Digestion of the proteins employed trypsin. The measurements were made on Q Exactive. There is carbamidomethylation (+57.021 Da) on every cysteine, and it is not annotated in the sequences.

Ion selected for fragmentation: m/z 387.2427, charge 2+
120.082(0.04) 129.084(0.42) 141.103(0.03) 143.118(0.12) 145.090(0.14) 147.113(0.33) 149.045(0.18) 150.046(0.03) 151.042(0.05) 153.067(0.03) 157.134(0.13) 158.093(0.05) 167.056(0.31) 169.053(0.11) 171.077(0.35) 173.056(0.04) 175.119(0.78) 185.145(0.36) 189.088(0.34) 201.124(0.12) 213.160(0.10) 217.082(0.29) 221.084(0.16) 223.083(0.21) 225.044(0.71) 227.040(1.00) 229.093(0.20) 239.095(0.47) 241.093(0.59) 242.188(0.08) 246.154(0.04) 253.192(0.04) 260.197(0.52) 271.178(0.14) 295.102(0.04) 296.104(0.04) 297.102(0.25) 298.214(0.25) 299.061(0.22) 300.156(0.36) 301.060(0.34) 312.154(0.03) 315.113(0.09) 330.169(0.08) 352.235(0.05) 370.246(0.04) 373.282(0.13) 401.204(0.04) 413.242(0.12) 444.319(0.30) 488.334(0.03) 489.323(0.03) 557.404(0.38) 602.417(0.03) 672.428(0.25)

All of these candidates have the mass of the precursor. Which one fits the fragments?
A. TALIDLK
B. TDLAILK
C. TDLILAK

The answer is B.

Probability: 99%
Fragment assignments:
m/z 147.113: y1
m/z 189.088: a2
m/z 217.082: b2
m/z 242.188: y2-H2O
m/z 260.197: y2
m/z 298.214: internal LAI
m/z 300.156: internal DLA
m/z 312.154: b3-H2O
m/z 330.169: b3
m/z 373.282: y3
m/z 401.204: b4
m/z 413.242: internal DLAI
m/z 444.319: y4
m/z 557.404: y5
m/z 672.428: y6